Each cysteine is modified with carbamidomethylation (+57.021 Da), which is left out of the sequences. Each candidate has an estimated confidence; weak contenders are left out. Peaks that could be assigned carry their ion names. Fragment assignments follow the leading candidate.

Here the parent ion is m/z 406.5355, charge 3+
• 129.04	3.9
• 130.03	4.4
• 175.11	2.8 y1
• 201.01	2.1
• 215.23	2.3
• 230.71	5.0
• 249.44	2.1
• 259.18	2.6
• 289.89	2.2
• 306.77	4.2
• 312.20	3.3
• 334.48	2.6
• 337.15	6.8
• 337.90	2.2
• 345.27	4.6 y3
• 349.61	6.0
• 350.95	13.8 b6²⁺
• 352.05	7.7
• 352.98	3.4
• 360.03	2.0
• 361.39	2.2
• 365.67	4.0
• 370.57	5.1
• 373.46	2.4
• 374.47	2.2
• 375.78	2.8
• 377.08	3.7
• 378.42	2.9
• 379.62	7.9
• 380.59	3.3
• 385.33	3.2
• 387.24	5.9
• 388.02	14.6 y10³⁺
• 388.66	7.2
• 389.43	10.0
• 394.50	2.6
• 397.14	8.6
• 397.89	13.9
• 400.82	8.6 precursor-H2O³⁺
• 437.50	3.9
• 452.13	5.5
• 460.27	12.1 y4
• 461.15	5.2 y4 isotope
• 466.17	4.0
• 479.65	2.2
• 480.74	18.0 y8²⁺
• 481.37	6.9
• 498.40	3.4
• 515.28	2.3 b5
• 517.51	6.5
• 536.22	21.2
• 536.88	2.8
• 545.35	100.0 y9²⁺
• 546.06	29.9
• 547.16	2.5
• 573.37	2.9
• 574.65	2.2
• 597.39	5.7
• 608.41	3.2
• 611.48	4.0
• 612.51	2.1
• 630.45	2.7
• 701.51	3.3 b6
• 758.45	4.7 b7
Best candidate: GAEKEWGDGIR (0.90); else T[Phospho]PT[Phospho]KIKELK (0.05)
More than one sequence is compatible with the scan.
Modified residues: none
Precursor mass error: +0.8 ppm
Explained intensity: 42%
Bonds covered: 8 of 10
Order not fixed by the main ion series: K4-E5, G9-I10

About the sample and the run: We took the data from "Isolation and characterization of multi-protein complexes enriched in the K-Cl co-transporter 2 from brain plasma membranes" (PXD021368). The sample under study is from Mus musculus. Kcc2-containing protein complexes were affinity purified from mouse forebrain plasma membranes and resolved by BN-PAGE into 300, 600 and 800 kDa bands. Bands were analysed by label-free LC-MS/MS against IgG control IPs to find Kcc2-associated proteins. A separate SDS-PAGE band was used to map Kcc2 phosphorylation sites. Sample details: material: forebrain plasma membrane. Data acquired on LTQ Orbitrap Velos. Fragment m/z values are accurate only to about 0.5.